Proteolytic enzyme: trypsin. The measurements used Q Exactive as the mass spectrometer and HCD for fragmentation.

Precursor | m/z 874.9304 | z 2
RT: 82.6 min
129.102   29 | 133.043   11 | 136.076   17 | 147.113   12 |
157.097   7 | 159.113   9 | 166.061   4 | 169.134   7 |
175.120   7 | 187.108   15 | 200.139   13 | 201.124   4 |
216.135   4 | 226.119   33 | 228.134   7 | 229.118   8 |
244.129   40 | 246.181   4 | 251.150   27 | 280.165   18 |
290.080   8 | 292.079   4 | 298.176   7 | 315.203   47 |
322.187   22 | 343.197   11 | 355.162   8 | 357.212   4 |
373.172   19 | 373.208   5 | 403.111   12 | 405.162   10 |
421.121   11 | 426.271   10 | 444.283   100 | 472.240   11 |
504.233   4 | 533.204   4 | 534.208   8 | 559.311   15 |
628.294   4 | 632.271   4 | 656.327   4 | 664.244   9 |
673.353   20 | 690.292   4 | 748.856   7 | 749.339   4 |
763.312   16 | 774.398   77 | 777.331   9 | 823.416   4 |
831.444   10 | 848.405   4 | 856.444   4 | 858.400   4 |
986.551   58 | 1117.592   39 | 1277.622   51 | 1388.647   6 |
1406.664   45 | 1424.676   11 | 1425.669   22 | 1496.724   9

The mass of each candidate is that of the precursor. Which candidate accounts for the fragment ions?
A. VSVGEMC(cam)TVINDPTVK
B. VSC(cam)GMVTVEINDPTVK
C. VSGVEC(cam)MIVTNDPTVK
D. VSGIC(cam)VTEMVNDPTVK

VSGVEC(cam)MIVTNDPTVK, option C. Compare the matched b and y ions: 12 for A, 6 for B, 16 for C and 8 for D.

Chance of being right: 99%
Fragment ions:
444.28  y4
774.40  y7
986.55  y9
1277.62  y11
315.20  a4
1406.66  y12
244.13  b3
1117.59  y10
226.12  b3-H2O
129.10  y1-H2O
673.35  y6
373.17  int. SGVE
280.17  int. PTV-H2O
763.31  b7
559.31  y5
187.11  b2
403.11  int. EC(cam)M-H2O
147.11  y1
472.24  b5
421.12  int. EC(cam)M
343.20  b4
133.04  imm(C(cam))
405.16  int. C(cam)MI
426.27  y4-H2O
159.11  a2
290.08  int. EC(cam)
534.21  int. EC(cam)MI
229.12  int. VE
157.10  int. GV
298.18  int. PTV
1388.65  y12-H2O
632.27  b6
216.14  a3
246.18  y2
292.08  int. C(cam)M
504.23  int. C(cam)MIV
201.12  int. VT
856.44  y8-NH3
656.33  y6-NH3